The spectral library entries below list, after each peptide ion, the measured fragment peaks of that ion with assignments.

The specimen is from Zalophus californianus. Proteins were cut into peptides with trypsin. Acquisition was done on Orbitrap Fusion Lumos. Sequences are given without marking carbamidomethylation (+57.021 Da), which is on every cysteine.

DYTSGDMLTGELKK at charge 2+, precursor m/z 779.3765
Masse 136.076 Int. 22.5 = imm. Y
Masse 143.082 Int. 3.4
Masse 147.113 Int. 12.4 = y1+
Masse 158.093 Int. 4.0
Masse 161.093 Int. 6.5 = internal TS-CO
Masse 171.077 Int. 8.0 = internal TS-H2O
Masse 173.129 Int. 6.1
Masse 175.120 Int. 27.4
Masse 187.072 Int. 2.7 = internal GE
Masse 187.145 Int. 3.8 = internal LT-CO
Masse 189.087 Int. 5.4 = internal TS
Masse 201.124 Int. 7.7
Masse 215.140 Int. 3.6 = internal LT
Masse 223.109 Int. 3.1
Masse 226.119 Int. 4.2
Masse 228.098 Int. 3.6
Masse 233.093 Int. 4.2
Masse 237.125 Int. 2.8
Masse 242.187 Int. 8.4 = internal LK
Masse 244.167 Int. 5.8
Masse 251.104 Int. 100.0 = a2+
Masse 260.089 Int. 5.3 = internal SGD
Masse 275.209 Int. 7.4 = y2+
Masse 276.136 Int. 6.4
Masse 279.099 Int. 24.1 = b2+
Masse 287.137 Int. 4.0
Masse 288.122 Int. 6.4 = internal TGE
Masse 301.189 Int. 5.3
Masse 334.142 Int. 7.5
Masse 348.195 Int. 3.1
Masse 361.138 Int. 5.8 = internal TSGD
Masse 362.137 Int. 11.7 = b3-H2O+
Masse 380.150 Int. 8.9 = b3+
Masse 388.295 Int. 8.1 = y3+
Masse 398.170 Int. 4.1
Masse 401.206 Int. 5.9 = internal LTGE
Masse 405.178 Int. 3.1
Masse 415.197 Int. 5.7
Masse 449.170 Int. 4.4 = b4-H2O+
Masse 517.338 Int. 3.0 = y4+
Masse 545.240 Int. 3.5
Masse 562.264 Int. 8.1
Masse 574.358 Int. 15.2 = y5+
Masse 587.250 Int. 2.8
Masse 589.812 Int. 3.3 = y11++
Masse 605.277 Int. 2.9
Masse 618.274 Int. 3.3
Masse 640.337 Int. 5.8 = y12++
Masse 675.406 Int. 19.9 = y6+
Masse 704.333 Int. 4.2
Masse 761.399 Int. 3.2
Masse 762.379 Int. 7.8
Masse 788.490 Int. 14.5 = y7+
Masse 791.330 Int. 3.6
Masse 808.379 Int. 3.9
Masse 853.495 Int. 4.2
Masse 904.424 Int. 3.6
Masse 919.533 Int. 16.1 = y8+
Masse 1034.555 Int. 7.1 = y9+
Masse 1091.581 Int. 25.4 = y10+
Masse 1160.593 Int. 4.2 = y11-H2O+
Masse 1178.611 Int. 32.6 = y11+
Masse 1262.635 Int. 2.8 = y12-NH3+
Masse 1279.665 Int. 20.1 = y12+
Confidence: 99%